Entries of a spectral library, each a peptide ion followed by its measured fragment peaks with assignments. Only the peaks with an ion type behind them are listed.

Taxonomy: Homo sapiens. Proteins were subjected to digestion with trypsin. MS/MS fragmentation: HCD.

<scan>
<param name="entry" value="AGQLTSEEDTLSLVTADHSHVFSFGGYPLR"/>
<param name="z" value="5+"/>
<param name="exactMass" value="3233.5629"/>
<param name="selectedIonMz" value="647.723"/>
<masses>120.08 129.07 136.08 171.08 173.13 175.12 183.15 186.09 187.15 189.09 193.13 197.13 199.07 201.12 211.15 215.14 217.08 225.10 257.13 288.20 342.22 367.25 368.23 370.21 385.26 453.25 471.26 548.32 605.35 662.37 743.38 752.38 809.44 895.94 896.46 945.48 1014.45 1043.54 1142.61 1279.67 1366.70</masses>
<heights>158 130 395 58 205 316 58 90 90 85 158 72 82 160 50 60 137 47 292 135 60 48 117 79 999 79 56 100 204 520 49 78 168 144 458 113 60 388 119 84 70</heights>
<annotation>"imm. F" "b2" "imm. Y" "TS-H2O internal" "LS-CO internal" "y1" "PL-CO internal" "GQ internal" "LT-CO internal" "TS internal" "y3++" "LT-H2O internal" "SE-H2O internal" "LS internal" "PL internal" "LT internal" "SE internal" "HS internal" "b3" "y2" "a4" "y3-H2O" "y3-NH3" "b4" "y3" "b5-H2O" "b5" "y4" "y5" "y6" "y13-H2O++" "y13++" "y7" "y16++" "y8" "y17++" "b10-H2O" "y9" "y10" "y11" "y12"</annotation>
</scan>
Assignment confidence: 0.99

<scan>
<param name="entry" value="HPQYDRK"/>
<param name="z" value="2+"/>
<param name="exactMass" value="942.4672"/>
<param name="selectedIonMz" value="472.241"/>
<masses>110.07 129.10 130.09 147.11 198.12 217.11 226.12 235.12 286.19 303.21 345.17 346.18 389.18 390.18 390.67 394.71 395.20 399.19 401.21 403.71 418.24 463.24 504.21 563.26 563.29 564.28 581.30 623.26 641.27 660.31 691.36 692.34 709.36 788.40 789.39 806.42</masses>
<heights>627 56 15 24 46 45 110 285 36 163 147 22 20 28 74 27 17 427 22 349 33 383 39 21 18 42 248 57 25 55 28 83 343 42 86 999</heights>
<annotation>"imm. H" "y1-H2O" "y1-NH3" "y1" "PQ-CO internal" "b2-H2O" "PQ internal" "b2" "y2-NH3" "y2" "b3-H2O" "y5-H2O++" "PQY internal" "b6-H2O++" "b6-NH3++" "y6-H2O++" "y6-NH3++" "b6++" "y3-NH3" "y6++" "y3" "p-H2O++" "PQYD internal" "QYDR internal" "y4-H2O" "y4-NH3" "y4" "b5-H2O" "b5" "PQYDR internal" "y5-H2O" "y5-NH3" "y5" "y6-H2O" "y6-NH3" "y6"</annotation>
</scan>
Assignment confidence: 0.99